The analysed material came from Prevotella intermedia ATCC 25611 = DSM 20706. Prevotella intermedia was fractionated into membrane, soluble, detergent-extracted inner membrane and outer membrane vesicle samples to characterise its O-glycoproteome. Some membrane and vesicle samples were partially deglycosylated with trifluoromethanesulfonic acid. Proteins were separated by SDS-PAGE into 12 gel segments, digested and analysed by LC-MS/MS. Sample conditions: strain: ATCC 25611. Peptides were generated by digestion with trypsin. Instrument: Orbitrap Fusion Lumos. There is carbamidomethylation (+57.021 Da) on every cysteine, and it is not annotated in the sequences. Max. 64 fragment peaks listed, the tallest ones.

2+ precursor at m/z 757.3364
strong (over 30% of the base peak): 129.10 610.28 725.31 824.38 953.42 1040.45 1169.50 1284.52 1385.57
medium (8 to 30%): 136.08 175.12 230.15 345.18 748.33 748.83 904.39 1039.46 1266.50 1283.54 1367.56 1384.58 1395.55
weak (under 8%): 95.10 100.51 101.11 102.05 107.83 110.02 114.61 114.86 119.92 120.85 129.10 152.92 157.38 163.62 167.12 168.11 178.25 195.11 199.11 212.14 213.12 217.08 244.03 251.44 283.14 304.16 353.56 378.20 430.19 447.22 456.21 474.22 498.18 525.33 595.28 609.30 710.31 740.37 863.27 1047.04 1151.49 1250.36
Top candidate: unknown
Observed mass: 1512.658 Da